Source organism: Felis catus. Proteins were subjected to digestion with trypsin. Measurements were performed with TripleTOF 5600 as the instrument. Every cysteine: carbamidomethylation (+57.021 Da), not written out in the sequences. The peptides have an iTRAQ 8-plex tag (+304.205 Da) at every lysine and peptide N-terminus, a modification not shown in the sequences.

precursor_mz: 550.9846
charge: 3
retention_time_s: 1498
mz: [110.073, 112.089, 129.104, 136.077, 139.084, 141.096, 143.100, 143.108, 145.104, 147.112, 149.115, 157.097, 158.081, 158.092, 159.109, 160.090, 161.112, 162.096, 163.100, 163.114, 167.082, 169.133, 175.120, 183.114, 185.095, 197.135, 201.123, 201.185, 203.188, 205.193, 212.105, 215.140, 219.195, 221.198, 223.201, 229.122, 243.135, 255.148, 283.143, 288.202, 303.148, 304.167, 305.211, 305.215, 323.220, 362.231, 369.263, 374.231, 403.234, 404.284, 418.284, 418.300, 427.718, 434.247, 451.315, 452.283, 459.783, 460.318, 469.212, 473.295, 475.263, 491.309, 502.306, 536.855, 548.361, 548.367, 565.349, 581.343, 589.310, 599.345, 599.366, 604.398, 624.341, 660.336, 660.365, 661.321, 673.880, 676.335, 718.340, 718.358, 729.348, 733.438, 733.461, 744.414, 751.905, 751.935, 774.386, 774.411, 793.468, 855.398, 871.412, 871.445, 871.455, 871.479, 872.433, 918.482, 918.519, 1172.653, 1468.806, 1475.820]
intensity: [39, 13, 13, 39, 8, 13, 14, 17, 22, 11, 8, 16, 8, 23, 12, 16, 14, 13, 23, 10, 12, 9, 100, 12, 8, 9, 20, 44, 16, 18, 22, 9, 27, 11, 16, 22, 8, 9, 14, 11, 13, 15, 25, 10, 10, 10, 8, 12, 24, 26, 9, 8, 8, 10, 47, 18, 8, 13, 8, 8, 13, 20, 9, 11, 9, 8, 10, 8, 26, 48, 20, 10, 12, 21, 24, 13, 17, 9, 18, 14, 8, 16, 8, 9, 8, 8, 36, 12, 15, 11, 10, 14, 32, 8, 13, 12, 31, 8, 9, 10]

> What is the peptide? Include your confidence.
VSLEYRPVIDR
P(correct): 0.99

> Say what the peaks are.
| m/z | ion |
|---|---|
| 136.08 | immonium Y |
| 158.09 | y1-NH3 |
| 175.12 | y1 |
| 305.22 | tag ion |
| 403.23 | y3 |
| 404.28 | b1 |
| 473.30 | b2-H2O |
| 491.31 | b2 |
| 502.31 | y4 |
| 581.34 | y5-H2O |
| 599.35 | y5 |
| 604.40 | b3 |
| 624.34 | y10^2 |
| 733.44 | b4 |
| 918.52 | y7 |

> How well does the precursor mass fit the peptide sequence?
The calculated value is m/z 550.9875, and the resulting error is -5.3 ppm.

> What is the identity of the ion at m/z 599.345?
m/z 599.345 is due to y5, that is, the last 5 residues (PVIDR), charge 1+.

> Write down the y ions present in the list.
y1, y3, y4, y5, y7 and y10.

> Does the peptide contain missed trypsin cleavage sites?
Zero.